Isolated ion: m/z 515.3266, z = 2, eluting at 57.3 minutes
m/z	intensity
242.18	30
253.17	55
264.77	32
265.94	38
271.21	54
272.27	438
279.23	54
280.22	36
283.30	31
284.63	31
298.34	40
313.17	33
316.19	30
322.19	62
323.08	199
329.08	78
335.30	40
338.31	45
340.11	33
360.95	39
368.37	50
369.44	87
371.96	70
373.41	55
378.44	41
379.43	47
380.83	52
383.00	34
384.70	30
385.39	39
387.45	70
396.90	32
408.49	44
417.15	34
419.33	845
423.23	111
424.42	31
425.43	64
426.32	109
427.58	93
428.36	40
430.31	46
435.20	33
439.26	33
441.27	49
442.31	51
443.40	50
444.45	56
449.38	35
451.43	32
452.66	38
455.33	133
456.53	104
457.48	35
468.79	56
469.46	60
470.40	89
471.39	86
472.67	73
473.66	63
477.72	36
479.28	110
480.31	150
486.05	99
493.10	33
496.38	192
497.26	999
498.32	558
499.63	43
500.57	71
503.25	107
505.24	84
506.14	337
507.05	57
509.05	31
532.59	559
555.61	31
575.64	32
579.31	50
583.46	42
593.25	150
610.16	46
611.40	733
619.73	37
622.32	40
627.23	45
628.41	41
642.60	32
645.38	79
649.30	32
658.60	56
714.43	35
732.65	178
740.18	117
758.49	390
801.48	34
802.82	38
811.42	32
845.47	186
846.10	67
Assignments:
y(2) 272.27
y(3) 419.33
y(4) 532.59
y(6) 732.65
y(7) 845.47
y(7)(2+) 423.23
b(3) 298.34
b(4) 385.39
b(6) 611.40
b(7) 758.49
a(5) 470.40
precursor-18(2+) 506.14
Best candidate: ALLSLLFPR (99%)
Modifications: none
Mass error: +0.4 ppm
Bonds covered: 6 of 8
Precursor neutral mass: 1028.639 Da

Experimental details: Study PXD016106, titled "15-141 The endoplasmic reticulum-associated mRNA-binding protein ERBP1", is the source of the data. The sample was sourced from Trypanosoma brucei. The sample: material: bloodstream-form cells, affinity-purified protein complexes; extract: tandem affinity purification eluate. Proteolysis was carried out with trypsin. Fragmentation: CID; instrument: LTQ Orbitrap. Expect fragment mass errors of up to 0.5 m/z.